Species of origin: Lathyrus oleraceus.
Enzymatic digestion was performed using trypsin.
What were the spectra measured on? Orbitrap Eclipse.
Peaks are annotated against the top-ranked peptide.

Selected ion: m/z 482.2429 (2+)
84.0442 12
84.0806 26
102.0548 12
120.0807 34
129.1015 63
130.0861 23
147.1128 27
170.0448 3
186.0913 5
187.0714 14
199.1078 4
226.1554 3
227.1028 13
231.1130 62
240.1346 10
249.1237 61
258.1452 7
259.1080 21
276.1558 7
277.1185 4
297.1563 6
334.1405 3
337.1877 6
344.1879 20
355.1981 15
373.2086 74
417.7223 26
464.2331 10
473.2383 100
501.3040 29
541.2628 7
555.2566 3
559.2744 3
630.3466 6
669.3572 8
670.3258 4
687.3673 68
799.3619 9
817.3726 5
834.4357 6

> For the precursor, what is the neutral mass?
Applying (m/z − 1.00728) × 2 yields 962.471 Da.

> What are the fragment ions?
147.1128: y(1) +K, 276.1558: y(2) +E, 373.2086: y(3) +P, 501.3040: y(4) +K, 630.3466: y(5) +E, 687.3673: y(6) +G, 344.1879: y(6)++, 834.4357: y(7) +F, 417.7223: y(7)++, 277.1185: b(2) +EF, 334.1405: b(3) +G, 817.3726: b(7), 129.1015: y(1)-H2O, 130.0861: y(1)-NH3, 258.1452: y(2)-H2O, 355.1981: y(3)-H2O, 669.3572: y(6)-H2O, 259.1080: b(2)-H2O, 670.3258: b(6)-H2O, 799.3619: b(7)-H2O, 102.0548: a(1), 249.1237: a(2), 473.2383: precursor-H2O++, 187.0714: internal-GE, 199.1078: internal-PE-CO, 226.1554: internal-KP, 227.1028: internal-PE, 84.0442: imm(E-H2O), 84.0806: imm(K-NH3), 120.0807: imm(F)

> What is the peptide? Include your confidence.
EFGEKPEK
Chance of being right: 99%

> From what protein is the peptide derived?
Protein TIC 100 (KIW84_057159, A0A9D4X3G5, Pisum sativum), residues 310 to 317.

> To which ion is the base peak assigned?
m/z 473.2383: precursor-H2O++, the whole peptide after loss of water.

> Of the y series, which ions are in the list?
y1, y2, y3, y4, y5, y6 and y7.